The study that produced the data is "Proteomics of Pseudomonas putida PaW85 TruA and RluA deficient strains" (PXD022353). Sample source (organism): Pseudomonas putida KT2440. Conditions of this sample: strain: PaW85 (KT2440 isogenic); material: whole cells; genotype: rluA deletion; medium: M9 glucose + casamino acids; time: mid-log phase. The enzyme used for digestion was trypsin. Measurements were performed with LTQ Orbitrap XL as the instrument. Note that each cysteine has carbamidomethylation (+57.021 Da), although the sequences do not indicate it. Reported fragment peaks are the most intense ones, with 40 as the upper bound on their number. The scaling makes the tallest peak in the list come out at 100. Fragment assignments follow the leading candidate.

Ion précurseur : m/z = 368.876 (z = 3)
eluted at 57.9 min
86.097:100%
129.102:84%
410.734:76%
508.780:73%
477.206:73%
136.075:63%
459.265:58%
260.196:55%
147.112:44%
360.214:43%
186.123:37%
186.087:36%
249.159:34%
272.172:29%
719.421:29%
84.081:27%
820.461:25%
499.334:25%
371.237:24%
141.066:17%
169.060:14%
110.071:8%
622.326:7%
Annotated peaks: 272.172 y2 +PR; 371.237 y3 +V; 186.123 y3²⁺; 499.334 y4 +K; 719.421 y6 +GY; 360.214 y6²⁺; 820.461 y7 +T; 410.734 y7²⁺; 186.087 b2 +AN; 508.780 y9-NH3²⁺; 169.060 b2-NH3; 84.081 imm K-NH3; 136.075 imm Y
Proposed peptide: ANVTGYKVPR 0.99
PTMs: none | Elemental formula: C49H81N15O14 | Matched intensity: 51% | Protein: Long-chain-fatty-acid--CoA ligase (fadD-I, Q88EB7) | Order taken from the database: A1-N2, G5-Y6, P9-R10